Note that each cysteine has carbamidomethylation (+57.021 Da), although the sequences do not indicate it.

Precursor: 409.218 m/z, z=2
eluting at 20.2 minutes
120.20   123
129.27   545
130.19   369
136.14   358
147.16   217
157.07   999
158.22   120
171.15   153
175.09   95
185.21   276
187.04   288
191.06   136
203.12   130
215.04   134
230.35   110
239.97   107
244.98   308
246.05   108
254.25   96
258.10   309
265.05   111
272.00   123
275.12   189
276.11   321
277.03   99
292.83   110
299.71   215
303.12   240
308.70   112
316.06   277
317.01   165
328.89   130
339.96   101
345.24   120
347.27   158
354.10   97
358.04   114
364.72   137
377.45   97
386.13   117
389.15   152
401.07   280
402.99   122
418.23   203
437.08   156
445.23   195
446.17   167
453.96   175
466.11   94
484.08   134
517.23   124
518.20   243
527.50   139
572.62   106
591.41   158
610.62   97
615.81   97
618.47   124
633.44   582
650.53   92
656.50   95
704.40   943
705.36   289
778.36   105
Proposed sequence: IADEIEK
Estimated confidence: 0.99
Could also be: n/a
Matched intensity: 35%
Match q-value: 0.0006
Source protein: DNA gyrase subunit B (gyrB, A0A2N9ARK0)
Location: 656-662
Taxon: Methylorubrum extorquens
Annotated peaks:
120.20   123 = none
129.27   545 = y1-H2O
130.19   369 = none
136.14   358 = none
147.16   217 = y1
157.07   999 = a2
158.22   120 = none
171.15   153 = none
175.09   95 = none
185.21   276 = b2
187.04   288 = none
191.06   136 = none
203.12   130 = none
215.04   134 = none
230.35   110 = none
239.97   107 = none
244.98   308 = none
246.05   108 = none
254.25   96 = none
258.10   309 = none
265.05   111 = none
272.00   123 = none
275.12   189 = none
276.11   321 = y2
277.03   99 = none
292.83   110 = none
299.71   215 = none
303.12   240 = none
308.70   112 = none
316.06   277 = none
317.01   165 = none
328.89   130 = none
339.96   101 = none
345.24   120 = none
347.27   158 = none
354.10   97 = none
358.04   114 = none
364.72   137 = none
377.45   97 = none
386.13   117 = none
389.15   152 = y3
401.07   280 = none
402.99   122 = none
418.23   203 = none
437.08   156 = none
445.23   195 = none
446.17   167 = none
453.96   175 = none
466.11   94 = none
484.08   134 = none
517.23   124 = none
518.20   243 = y4
527.50   139 = none
572.62   106 = none
591.41   158 = none
610.62   97 = none
615.81   97 = none
618.47   124 = none
633.44   582 = y5
650.53   92 = none
656.50   95 = none
704.40   943 = y6
705.36   289 = y6 13C
778.36   105 = none

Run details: Source species: Methylorubrum extorquens PA1. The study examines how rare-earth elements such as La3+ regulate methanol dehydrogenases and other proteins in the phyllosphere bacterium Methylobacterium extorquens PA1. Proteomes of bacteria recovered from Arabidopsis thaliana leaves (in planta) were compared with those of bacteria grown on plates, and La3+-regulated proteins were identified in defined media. Experimental condition: strain: PA1; material: bacterial cells. The proteins underwent trypsin digestion. MS instrument: Orbitrap Fusion | fragmentation: HCD. Fragment masses are of low resolution, good to about 0.5 m/z.